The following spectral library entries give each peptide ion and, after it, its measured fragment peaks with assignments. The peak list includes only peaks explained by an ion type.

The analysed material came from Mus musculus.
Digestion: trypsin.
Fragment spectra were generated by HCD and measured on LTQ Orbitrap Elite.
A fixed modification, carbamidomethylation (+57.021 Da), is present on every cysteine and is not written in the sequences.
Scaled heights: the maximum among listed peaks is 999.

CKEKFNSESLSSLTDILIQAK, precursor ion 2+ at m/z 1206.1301
129.102;465 "y1-H2O"
218.150;318 "y2"
272.106;183 "b2-NH3"
289.133;264 "b2"
328.199;397 "y3-H2O"
329.182;595 "y3-NH3"
346.209;999 "y3"
418.176;572 "b3"
459.293;629 "y4"
546.270;298 "b4"
572.376;549 "y5"
675.326;239 "b5-H2O"
685.462;344 "y6"
693.339;257 "b5"
807.386;231 "b6"
854.896;234 "b15-H2O(2+)"
863.896;505 "b15(2+)"
894.416;160 "b7"
901.534;219 "y8"
920.442;326 "b16(2+)"
1023.461;279 "b8"
1188.675;371 "y11"
1197.120;250 "parent-H2O(2+)"
1197.618;913 "parent-NH3(2+)"
1223.578;246 "b10"
1388.798;238 "y13"
1604.876;236 "y15"
1718.918;199 "y16"
1865.973;181 "y17"
Assignment confidence: 0.99

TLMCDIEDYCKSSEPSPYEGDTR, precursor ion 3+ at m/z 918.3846
136.076;100 "imm Y"
187.144;999 "a2"
215.139;476 "b2"
276.066;202 "internal-CD"
276.167;618 "y2"
289.135;74 "y5(2+)"
407.105;185 "internal-MCD"
448.215;209 "y4"
621.242;77 "b5"
740.315;166 "y6"
837.374;354 "y7"
1021.457;829 "y9"
1124.460;127 "y19(2+)"
1204.471;108 "y20(2+)"
1237.538;113 "y11"
1324.552;251 "y12"
Assignment confidence: 0.99

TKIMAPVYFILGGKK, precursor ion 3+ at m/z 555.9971
120.081;599 "imm F"
129.102;999 "y1-H2O"
136.076;747 "imm Y"
217.136;222 "internal-IM-CO"
230.150;233 "b2"
245.132;222 "internal-IM"
389.251;352 "y4"
502.334;470 "y5"
545.312;191 "b5"
561.340;493 "y10(2+)"
596.859;242 "y11(2+)"
615.418;365 "y6"
662.376;188 "y12(2+)"
741.432;293 "b7"
762.486;379 "y7"
904.494;224 "b8"
925.548;359 "y8"
1051.559;169 "b9"
1121.670;235 "y10"
Assignment confidence: 0.99

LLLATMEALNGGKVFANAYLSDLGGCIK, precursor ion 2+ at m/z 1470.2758
199.180;175 "a2"
227.175;366 "b2"
340.260;240 "b3"
420.227;232 "y3"
477.249;368 "y4"
534.271;807 "y5"
625.373;247 "b6-H2O"
647.354;999 "y6"
754.420;181 "b7-H2O"
762.381;391 "y7"
772.424;272 "b7"
825.451;241 "b8-H2O"
843.464;638 "b8"
849.413;819 "y8"
956.543;210 "b9"
962.495;498 "y9"
1125.558;467 "y10"
1196.593;301 "y11"
1310.636;350 "y12"
1381.670;400 "y13"
1411.789;422 "b14"
1461.752;795 "parent-NH3(2+)"
1528.740;593 "y14"
1627.805;350 "y15"
1869.931;312 "y18"
1983.984;236 "y19"
1984.978;322 "y19+i"
Assignment confidence: 0.99